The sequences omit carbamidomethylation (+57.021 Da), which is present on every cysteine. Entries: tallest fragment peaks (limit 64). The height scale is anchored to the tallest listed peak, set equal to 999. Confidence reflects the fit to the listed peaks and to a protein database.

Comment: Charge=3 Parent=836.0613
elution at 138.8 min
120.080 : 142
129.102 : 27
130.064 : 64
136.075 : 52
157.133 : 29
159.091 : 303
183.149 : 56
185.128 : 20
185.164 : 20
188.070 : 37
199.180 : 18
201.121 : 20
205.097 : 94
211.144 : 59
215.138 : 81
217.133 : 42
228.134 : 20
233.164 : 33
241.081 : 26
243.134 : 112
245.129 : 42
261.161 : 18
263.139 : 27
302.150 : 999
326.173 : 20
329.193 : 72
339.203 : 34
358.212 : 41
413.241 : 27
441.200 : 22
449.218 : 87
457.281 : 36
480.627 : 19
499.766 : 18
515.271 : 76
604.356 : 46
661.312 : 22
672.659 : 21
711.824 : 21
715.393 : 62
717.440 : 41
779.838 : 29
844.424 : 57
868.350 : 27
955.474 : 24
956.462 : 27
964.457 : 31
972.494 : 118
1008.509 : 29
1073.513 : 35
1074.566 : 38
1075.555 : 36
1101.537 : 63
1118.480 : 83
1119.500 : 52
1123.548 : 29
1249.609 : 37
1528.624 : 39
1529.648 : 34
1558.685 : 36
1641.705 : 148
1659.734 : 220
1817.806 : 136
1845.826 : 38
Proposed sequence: IEESDMYLHPDLDTWVIFPW, probable, 90%
Modified residues: none; Chemical formula: C119H164N24O34S; Error: +2.3 ppm; Intensity explained: 65%; Bond coverage: 9 of 19; Termini: one end was not made by the enzyme
Annotated peaks: [(205.097, "y1"), (302.150, "y2"), (449.218, "y3"), (243.134, "b2"), (868.350, "b7"), (1118.480, "b9"), (1558.685, "b13"), (779.838, "b13^2"), (1659.734, "b14"), (1845.826, "b15"), (441.200, "b4-H2O"), (1641.705, "b14-H2O"), (215.138, "a2"), (1817.806, "a15"), (217.133, "int. FP-CO"), (233.164, "int. IF-CO"), (245.129, "int. FP"), (261.161, "int. IF"), (326.173, "int. PDL"), (358.212, "int. IFP"), (457.281, "int. VIFP"), (120.080, "imm F"), (136.075, "imm Y"), (159.091, "imm W")]

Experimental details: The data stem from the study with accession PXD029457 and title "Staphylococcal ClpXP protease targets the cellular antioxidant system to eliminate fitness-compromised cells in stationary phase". Sample: Staphylococcus aureus. Protein digestion was performed with trypsin. The spectra were recorded on Orbitrap Fusion Lumos.